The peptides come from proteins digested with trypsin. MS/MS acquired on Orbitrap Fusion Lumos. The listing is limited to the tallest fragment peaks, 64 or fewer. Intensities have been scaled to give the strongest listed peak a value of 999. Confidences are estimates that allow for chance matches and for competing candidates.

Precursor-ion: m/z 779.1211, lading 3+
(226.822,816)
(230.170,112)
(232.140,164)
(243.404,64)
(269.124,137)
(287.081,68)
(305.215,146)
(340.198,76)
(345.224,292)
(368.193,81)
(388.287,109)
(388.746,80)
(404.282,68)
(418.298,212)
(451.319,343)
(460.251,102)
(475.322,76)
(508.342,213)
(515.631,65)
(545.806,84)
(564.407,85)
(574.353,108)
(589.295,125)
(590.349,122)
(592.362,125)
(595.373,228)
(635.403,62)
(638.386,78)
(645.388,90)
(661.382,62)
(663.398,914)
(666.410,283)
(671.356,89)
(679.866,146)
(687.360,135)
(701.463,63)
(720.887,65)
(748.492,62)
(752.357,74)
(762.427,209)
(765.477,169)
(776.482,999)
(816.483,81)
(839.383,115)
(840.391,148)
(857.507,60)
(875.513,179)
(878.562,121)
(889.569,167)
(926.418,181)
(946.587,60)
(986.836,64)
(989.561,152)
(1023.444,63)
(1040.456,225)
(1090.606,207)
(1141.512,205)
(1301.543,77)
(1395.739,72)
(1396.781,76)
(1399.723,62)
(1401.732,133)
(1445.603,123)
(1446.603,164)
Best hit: (tmtpro)-VADATINTPNGVLVASGK(tmtpro)
Assignment confidence: confident
Mods: a TMTpro tag on the N-terminus and a TMTpro tag on K18 | Formula: C90[13C]14H177N23[15N]4O32 | Theoretical neutral mass: 2334.3404 Da | Mass error: +0.5 ppm | Backbone bonds with an ion: 14 of 17 | Neutral mass: 2334.341 Da | Residues whose order the peaks leave open: P9-V12
Annotated peaks: y1 (451.32); y4 (666.41); y3 (595.37); y2 (508.34); b5 (762.43); b8 (1090.61); b6 (875.51); y5 (765.48); b7 (989.56); whole tag (305.22); internal PNG (269.12); b3 (590.35); y6 (878.56); internal PNGV (368.19); b2 (475.32); b1 (404.28); b4 (661.38); b6-H2O (857.51)